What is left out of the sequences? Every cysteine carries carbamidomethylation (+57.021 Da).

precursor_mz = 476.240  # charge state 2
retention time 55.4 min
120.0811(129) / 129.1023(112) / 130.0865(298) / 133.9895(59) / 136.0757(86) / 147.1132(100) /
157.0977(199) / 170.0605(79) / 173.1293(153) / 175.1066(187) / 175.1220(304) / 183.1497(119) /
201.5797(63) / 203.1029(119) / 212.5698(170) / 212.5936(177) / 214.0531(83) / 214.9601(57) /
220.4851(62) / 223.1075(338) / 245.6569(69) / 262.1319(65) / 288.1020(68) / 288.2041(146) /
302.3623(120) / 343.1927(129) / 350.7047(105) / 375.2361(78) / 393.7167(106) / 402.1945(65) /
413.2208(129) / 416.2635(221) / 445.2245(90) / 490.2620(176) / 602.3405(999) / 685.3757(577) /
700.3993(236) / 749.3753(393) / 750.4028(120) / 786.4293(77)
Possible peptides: {"TTM(+15.99)WQIR": "confident, 99%"}
Molecular formula: C41H66N12O12S
Theoretical neutral mass: 950.4644 Da
Matched intensity: 44%
Backbone bonds with an ion: 5 of 6
Organism: Saccharomyces cerevisiae
Measured neutral mass: 950.465 Da
Peak annotations: 175.1066 a2 | 175.1220 y1 | 203.1029 b2 | 288.2041 y2 | 416.2635 y3 | 602.3405 y4 | 685.3757 y5-CH4SO | 749.3753 y5 | 786.4293 y6-CH4SO

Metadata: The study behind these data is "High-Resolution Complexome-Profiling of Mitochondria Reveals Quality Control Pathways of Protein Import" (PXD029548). Species: Saccharomyces cerevisiae. Protease for the digest: trypsin. Analysis was carried out on Orbitrap Exploris 480.